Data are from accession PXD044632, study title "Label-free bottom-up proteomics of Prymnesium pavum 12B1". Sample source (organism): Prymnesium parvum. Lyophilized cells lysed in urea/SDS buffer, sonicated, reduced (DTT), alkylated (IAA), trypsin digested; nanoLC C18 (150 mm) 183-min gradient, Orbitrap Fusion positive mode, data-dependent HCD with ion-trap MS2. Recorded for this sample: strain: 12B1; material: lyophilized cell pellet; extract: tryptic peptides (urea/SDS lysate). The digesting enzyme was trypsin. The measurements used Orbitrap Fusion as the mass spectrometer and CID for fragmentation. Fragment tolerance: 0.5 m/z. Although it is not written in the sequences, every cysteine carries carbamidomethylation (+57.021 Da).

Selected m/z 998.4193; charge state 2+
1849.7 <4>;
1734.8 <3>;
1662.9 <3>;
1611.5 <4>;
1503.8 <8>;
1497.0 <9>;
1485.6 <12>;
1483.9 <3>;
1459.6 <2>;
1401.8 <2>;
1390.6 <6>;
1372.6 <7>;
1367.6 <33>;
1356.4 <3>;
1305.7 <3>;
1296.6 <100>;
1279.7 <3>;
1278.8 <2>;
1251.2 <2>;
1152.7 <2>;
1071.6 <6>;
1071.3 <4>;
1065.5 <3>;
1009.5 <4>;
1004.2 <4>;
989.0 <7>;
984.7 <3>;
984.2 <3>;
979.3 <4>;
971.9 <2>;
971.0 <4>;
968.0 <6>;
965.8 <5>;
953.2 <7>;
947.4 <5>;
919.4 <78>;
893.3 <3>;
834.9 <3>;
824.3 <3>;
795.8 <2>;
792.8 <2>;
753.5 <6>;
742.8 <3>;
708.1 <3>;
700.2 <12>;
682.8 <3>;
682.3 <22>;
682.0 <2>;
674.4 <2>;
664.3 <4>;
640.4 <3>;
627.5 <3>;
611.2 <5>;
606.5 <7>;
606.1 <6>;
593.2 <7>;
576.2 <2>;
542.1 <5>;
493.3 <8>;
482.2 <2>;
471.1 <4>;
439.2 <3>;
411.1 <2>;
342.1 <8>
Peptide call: GTPEDEAPQSCAFLCADK
Conf.: 0.99
Modifications: only the fixed ones | Formula: C82H126N22O32S2 | Theoretical neutral mass: 1994.8350 Da | Precursor mass error: -5.5 ppm | Backbone bonds with an ion: 11 of 17 | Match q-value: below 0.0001 | Source protein: ShKT domain-containing protein (AB1Y20_004588, A0AB34IXB7) | Position in protein: 89-106 | Taxon: Prymnesium parvum | Measured neutral mass: 1994.824 Da
Fragment annotation:
* 482.2 = b5-H2O
* 493.3 = y4
* 606.5 = y5
* 611.2 = b6-H2O
* 682.3 = b7-H2O
* 700.2 = b7
* 753.5 = y6
* 824.3 = y7
* 919.4 = y16++
* 1071.6 = y9
* 1279.7 = y11-NH3
* 1296.6 = y11
* 1367.6 = y12
* 1372.6 = b13-H2O
* 1390.6 = b13
* 1485.6 = b14-H2O
* 1497.0 = y13
* 1503.8 = b14
* 1734.8 = b16
* 1849.7 = b17